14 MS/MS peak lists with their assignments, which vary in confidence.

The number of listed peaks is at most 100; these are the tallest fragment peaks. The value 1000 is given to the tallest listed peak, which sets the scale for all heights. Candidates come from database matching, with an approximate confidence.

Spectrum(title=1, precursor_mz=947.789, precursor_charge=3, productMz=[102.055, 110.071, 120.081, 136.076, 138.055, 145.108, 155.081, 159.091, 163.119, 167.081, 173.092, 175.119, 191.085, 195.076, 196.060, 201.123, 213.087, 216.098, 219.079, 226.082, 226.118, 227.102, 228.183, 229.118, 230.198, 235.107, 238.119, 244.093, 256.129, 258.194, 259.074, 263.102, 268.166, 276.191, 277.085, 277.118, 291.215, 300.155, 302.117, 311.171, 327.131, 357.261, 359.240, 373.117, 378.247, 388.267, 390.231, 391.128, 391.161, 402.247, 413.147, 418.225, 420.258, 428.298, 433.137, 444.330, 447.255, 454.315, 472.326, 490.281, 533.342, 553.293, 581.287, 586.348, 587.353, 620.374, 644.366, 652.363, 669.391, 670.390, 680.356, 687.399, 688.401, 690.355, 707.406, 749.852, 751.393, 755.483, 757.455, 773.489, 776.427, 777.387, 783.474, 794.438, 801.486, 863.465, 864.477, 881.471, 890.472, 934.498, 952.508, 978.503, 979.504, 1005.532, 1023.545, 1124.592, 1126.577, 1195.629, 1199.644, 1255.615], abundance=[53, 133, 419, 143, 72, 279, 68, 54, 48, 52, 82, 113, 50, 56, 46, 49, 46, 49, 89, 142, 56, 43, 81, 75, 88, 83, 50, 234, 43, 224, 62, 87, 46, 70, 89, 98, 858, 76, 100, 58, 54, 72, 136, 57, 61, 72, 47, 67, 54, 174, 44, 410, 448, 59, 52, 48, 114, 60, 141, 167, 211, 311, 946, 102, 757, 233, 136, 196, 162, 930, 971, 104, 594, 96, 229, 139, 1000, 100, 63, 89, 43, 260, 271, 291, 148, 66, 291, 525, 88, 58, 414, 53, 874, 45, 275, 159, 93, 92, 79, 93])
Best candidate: no reliable match

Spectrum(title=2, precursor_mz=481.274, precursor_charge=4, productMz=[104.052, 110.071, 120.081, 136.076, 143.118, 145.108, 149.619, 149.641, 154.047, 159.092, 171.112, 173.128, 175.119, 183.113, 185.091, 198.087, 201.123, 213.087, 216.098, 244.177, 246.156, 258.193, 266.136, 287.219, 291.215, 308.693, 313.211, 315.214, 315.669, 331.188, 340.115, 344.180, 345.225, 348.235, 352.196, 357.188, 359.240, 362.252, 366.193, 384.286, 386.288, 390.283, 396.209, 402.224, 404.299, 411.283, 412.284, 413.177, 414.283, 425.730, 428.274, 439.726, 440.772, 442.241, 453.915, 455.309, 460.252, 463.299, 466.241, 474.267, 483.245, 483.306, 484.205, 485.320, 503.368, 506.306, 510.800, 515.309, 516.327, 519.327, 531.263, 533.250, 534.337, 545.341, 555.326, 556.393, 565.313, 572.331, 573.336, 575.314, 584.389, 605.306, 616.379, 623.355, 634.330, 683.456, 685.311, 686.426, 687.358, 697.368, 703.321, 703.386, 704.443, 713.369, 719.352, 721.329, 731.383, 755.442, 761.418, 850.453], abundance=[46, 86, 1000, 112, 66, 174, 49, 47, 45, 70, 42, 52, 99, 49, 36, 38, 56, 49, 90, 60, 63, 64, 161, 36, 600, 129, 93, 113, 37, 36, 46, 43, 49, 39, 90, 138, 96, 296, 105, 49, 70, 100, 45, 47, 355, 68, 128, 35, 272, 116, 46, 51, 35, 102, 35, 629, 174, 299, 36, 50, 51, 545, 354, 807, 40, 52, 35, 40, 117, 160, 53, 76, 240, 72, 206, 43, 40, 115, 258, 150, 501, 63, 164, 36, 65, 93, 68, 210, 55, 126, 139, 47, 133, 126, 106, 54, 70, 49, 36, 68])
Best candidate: unassigned

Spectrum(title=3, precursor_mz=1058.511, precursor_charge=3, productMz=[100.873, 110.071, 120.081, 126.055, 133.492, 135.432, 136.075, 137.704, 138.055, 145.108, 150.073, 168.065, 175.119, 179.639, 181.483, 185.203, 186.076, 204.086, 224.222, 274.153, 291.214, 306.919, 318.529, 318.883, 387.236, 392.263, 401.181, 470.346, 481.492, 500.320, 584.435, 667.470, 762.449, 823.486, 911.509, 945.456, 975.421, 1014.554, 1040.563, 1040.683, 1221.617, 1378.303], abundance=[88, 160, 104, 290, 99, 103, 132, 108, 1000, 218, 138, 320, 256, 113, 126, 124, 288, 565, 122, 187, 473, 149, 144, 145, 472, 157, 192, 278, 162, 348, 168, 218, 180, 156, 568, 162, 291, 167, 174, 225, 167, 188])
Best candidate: no peptide assigned

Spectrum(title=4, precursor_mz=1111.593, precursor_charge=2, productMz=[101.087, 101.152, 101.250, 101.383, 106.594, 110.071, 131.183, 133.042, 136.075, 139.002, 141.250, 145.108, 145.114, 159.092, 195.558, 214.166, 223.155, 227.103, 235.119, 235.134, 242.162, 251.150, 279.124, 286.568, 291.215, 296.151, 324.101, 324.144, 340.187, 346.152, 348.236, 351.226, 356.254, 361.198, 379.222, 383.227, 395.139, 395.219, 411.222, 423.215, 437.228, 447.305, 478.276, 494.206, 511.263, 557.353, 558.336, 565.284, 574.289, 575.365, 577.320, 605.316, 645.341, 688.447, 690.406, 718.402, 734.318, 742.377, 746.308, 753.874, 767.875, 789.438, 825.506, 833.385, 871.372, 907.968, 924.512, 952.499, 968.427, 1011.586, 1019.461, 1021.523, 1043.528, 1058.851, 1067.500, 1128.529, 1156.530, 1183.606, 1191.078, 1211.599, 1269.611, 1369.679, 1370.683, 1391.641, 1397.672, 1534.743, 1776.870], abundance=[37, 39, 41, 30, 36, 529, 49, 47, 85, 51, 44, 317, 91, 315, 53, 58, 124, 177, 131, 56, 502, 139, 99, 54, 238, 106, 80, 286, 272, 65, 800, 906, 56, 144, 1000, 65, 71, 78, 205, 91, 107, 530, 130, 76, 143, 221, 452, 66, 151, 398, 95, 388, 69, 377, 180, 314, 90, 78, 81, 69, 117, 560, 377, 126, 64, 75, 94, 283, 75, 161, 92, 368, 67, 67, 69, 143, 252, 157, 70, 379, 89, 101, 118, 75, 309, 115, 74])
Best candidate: unidentified

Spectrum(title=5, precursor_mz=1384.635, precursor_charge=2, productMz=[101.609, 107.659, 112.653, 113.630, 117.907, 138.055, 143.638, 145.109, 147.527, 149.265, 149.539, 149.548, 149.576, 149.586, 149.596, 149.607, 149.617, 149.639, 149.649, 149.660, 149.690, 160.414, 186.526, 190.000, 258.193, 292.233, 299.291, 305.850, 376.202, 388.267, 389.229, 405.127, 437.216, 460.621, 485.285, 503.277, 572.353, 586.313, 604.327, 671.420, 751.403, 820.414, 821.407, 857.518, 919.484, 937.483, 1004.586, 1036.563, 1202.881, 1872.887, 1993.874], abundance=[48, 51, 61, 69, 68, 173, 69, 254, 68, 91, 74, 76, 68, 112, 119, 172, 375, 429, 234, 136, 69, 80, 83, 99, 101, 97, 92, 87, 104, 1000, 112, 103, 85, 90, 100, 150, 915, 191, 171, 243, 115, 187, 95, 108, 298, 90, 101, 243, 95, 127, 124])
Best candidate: no confident match

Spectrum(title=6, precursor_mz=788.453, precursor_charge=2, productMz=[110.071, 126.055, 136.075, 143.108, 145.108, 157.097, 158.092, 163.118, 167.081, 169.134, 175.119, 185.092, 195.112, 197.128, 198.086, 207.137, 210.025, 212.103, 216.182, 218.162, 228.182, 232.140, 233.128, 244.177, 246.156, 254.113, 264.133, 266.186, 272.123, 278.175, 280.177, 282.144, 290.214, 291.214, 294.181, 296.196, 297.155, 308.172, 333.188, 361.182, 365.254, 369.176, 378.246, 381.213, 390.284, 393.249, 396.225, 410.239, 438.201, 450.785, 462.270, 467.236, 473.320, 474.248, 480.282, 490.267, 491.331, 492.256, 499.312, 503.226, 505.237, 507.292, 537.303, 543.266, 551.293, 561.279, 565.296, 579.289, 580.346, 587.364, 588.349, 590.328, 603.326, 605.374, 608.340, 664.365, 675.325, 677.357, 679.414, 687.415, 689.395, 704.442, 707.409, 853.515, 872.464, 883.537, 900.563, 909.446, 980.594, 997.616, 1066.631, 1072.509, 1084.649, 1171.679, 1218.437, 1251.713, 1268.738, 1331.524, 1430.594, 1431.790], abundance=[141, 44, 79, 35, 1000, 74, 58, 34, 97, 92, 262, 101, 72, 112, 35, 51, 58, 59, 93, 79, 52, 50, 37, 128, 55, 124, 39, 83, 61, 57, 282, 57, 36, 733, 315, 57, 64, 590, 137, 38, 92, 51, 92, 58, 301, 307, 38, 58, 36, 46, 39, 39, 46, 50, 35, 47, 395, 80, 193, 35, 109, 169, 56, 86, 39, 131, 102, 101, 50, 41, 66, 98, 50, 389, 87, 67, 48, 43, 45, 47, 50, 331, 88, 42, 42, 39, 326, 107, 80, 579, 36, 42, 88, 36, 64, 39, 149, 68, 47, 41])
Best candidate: no confident match

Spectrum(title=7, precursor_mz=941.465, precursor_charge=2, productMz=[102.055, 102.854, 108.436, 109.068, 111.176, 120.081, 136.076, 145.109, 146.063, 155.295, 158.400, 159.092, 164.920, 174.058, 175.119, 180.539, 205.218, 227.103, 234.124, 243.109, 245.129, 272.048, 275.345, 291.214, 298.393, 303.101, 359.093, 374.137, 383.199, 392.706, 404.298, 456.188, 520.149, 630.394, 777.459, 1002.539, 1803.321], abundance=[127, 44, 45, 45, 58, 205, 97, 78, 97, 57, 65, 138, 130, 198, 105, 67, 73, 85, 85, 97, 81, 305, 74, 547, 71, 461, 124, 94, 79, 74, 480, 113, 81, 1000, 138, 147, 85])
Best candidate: unidentified

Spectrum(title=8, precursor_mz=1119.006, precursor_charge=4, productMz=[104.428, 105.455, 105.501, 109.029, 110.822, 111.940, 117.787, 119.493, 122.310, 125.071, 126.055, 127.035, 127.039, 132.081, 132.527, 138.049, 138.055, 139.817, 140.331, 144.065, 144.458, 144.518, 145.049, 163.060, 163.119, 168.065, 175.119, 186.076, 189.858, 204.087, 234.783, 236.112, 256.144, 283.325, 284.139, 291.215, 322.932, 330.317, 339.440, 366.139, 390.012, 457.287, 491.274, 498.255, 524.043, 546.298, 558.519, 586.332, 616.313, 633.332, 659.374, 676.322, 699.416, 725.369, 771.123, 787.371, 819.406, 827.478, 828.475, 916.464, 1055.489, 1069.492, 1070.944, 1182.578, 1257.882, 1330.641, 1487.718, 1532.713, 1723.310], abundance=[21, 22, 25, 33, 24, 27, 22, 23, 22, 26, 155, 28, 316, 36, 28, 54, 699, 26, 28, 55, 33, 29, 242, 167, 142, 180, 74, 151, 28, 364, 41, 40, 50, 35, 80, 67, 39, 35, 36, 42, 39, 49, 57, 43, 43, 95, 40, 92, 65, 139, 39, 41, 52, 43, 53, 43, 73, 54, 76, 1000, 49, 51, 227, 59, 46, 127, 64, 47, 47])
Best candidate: unknown

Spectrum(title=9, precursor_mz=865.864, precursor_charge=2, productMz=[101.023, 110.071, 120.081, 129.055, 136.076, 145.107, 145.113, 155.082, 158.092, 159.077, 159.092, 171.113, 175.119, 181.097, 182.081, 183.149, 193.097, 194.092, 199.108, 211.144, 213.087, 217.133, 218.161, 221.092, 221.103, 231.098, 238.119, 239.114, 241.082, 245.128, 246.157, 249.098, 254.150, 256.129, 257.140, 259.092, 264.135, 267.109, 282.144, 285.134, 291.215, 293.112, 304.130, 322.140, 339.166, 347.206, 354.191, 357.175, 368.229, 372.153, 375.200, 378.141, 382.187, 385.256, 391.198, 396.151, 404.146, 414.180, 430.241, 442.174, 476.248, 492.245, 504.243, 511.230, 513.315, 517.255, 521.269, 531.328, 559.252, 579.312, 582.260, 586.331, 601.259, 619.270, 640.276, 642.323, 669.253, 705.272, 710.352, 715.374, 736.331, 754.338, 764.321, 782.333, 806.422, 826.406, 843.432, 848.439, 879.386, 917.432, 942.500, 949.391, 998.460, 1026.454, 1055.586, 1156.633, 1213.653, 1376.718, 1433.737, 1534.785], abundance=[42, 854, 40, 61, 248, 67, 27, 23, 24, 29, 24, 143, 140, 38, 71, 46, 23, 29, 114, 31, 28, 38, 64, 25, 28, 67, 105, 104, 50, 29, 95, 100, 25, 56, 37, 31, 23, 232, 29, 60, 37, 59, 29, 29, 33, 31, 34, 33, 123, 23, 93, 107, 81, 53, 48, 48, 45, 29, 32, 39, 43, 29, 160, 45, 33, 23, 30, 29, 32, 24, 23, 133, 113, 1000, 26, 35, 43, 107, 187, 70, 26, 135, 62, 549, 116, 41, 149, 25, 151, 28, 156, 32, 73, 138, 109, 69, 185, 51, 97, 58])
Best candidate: not identified

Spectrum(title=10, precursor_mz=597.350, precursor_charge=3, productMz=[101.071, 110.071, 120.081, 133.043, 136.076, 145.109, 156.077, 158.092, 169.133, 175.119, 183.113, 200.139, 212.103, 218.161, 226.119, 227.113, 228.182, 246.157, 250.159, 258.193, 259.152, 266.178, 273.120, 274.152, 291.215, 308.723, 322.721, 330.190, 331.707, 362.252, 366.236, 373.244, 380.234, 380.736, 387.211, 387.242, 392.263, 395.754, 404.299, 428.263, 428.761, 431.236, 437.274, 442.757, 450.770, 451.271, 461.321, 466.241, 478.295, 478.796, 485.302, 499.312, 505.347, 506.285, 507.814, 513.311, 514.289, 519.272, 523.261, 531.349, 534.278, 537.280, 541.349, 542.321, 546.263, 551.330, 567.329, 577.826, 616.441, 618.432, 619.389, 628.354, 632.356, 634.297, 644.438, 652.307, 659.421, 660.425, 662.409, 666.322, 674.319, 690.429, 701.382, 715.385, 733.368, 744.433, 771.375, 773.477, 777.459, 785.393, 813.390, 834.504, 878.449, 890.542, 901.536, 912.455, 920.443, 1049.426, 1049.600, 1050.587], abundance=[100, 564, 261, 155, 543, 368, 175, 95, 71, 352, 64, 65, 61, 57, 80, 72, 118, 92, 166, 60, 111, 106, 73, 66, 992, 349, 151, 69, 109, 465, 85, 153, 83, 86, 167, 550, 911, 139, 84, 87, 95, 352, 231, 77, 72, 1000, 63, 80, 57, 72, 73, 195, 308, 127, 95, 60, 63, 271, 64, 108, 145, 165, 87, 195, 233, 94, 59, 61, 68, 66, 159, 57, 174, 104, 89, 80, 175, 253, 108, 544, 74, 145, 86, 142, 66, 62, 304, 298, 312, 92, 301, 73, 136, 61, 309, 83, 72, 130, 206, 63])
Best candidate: none found

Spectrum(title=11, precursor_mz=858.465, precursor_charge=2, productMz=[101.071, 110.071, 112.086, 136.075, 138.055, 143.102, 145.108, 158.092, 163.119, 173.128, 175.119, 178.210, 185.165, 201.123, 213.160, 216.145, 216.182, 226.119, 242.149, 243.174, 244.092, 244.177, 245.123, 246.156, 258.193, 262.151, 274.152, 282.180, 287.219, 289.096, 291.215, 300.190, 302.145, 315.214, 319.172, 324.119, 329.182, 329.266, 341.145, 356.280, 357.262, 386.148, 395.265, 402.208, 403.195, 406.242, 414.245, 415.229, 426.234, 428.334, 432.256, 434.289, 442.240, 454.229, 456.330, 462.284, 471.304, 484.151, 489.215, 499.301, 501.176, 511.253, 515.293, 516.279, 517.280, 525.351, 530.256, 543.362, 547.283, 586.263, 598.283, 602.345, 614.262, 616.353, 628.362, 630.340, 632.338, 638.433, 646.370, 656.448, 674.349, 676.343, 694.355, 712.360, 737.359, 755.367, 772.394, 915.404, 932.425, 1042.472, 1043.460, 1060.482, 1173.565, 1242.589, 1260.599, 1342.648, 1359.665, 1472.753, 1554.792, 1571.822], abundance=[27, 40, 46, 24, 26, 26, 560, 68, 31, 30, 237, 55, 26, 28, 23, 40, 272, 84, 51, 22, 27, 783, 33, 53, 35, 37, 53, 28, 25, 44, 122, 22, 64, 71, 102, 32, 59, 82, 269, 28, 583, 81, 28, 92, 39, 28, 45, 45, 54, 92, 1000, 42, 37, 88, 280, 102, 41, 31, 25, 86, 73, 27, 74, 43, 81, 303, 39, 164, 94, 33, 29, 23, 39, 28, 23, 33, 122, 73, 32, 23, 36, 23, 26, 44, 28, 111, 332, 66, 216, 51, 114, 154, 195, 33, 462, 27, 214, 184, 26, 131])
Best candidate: no confident match

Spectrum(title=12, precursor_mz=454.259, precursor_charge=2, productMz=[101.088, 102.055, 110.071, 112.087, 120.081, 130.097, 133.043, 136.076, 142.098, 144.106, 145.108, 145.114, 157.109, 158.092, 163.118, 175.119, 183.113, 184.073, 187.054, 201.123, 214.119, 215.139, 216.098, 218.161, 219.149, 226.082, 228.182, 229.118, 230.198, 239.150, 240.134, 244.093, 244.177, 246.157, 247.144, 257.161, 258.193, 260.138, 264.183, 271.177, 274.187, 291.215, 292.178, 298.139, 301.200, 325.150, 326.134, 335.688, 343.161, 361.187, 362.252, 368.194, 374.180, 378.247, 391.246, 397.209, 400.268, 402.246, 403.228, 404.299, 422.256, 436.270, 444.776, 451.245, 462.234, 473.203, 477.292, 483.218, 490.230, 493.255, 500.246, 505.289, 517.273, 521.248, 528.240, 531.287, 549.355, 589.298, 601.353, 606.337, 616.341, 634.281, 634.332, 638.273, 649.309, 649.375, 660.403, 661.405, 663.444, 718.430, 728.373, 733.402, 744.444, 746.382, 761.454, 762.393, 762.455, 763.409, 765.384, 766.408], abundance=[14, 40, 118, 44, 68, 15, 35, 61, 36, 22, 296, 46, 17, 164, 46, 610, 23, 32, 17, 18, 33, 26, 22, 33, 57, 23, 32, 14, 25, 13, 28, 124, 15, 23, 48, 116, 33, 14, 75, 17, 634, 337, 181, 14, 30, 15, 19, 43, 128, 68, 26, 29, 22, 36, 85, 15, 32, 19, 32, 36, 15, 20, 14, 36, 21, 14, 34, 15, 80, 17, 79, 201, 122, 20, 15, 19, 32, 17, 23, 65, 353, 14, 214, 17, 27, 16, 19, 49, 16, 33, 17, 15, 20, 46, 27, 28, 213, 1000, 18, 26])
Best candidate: unknown

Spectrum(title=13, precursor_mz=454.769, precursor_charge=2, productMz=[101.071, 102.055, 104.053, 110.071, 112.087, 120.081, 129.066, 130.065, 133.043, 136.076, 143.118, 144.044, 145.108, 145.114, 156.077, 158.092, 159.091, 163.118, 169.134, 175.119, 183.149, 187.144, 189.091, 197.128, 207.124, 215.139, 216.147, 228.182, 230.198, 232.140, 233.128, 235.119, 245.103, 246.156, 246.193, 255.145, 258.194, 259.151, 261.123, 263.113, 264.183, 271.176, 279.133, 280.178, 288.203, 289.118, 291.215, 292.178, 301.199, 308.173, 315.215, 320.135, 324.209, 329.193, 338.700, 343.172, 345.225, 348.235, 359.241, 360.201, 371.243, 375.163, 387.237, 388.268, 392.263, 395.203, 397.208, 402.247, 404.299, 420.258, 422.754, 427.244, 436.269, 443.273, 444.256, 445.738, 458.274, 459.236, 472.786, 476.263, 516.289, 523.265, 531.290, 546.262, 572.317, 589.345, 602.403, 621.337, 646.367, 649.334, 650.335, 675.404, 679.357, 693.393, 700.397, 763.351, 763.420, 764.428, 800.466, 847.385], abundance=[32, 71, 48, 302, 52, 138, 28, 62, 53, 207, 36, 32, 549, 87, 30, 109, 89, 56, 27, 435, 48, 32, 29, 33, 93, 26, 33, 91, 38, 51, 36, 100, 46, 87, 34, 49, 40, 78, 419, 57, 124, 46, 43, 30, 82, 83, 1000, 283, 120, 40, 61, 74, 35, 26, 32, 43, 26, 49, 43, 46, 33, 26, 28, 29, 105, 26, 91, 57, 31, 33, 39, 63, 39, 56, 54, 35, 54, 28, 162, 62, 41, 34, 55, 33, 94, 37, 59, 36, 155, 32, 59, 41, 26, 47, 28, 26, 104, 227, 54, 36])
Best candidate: unidentified

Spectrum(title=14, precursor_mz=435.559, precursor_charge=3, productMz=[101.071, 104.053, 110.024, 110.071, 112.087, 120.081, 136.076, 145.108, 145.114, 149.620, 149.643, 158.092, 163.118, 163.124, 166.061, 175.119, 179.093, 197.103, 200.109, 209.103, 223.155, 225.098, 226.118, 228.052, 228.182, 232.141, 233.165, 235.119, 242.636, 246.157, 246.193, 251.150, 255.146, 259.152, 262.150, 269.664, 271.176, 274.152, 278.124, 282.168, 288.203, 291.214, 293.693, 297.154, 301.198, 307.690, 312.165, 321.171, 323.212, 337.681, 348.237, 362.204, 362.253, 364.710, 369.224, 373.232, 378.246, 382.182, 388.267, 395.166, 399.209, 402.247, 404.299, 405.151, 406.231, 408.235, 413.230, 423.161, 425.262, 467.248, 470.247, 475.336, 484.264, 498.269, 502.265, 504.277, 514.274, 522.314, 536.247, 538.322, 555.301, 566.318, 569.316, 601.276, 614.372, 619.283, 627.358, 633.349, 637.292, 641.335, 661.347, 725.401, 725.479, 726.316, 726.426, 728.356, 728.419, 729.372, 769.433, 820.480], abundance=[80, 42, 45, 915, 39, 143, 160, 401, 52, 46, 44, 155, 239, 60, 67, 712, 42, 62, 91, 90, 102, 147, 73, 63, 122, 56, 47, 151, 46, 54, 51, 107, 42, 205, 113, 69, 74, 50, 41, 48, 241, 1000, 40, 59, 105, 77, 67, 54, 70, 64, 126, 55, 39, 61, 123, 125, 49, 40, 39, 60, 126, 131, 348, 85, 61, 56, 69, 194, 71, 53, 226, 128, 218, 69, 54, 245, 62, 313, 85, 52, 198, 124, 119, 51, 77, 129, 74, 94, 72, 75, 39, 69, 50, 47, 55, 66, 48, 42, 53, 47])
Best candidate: no confident match

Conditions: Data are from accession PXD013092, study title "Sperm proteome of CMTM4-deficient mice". Sample species: Mus musculus. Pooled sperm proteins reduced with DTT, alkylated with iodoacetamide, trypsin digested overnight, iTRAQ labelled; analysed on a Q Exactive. Sample details: material: sperm; itraq mix: Cmtm4 knockout and wild type. Proteolytic enzyme: trypsin. Measured on Q Exactive.